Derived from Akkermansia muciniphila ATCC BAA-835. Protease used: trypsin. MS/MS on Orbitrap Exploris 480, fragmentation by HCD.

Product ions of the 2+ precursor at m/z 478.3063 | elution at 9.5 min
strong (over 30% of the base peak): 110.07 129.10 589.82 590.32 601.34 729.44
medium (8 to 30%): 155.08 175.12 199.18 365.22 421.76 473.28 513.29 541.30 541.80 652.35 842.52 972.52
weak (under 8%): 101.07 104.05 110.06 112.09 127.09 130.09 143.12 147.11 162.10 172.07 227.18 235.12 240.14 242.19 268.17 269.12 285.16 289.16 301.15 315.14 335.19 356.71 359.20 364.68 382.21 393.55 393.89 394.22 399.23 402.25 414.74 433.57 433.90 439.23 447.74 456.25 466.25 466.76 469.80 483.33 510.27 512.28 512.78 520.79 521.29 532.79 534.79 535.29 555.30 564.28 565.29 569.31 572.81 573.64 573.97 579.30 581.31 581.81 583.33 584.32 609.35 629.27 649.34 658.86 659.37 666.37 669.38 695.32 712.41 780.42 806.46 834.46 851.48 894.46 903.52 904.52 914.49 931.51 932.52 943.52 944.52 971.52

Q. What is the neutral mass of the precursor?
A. 954.598 Da, obtained as 2 × (m/z − 1.00728).

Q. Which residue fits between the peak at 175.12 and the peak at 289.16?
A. The gap is 114.04, which matches asparagine (N), residue mass 114.04.

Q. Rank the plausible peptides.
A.
  ILKQAINR [99%]

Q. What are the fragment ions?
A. 101.07 [imm(Q)] | 112.09 [imm(R-17)] | 175.12 [y1] | 199.18 [a2] | 227.18 [b2] | 289.16 [y2] | 356.71 [y6-17^2] | 365.22 [y6^2] | 402.25 [y3] | 421.76 [y7^2] | 473.28 [y4] | 483.33 [b4] | 584.32 [y5-17] | 601.34 [y5] | 712.41 [y6-17] | 729.44 [y6] | 842.52 [y7]

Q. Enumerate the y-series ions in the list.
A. y1, y2, y3, y4, y5, y6 and y7.

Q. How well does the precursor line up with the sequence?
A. The m/z should be 478.3060 in theory, so the error is +0.6 ppm.

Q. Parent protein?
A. Uncharacterized protein (Amuc_0352, B2UMY5), residues 102 to 109.

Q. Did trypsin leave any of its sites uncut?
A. Missed after K3; count 1.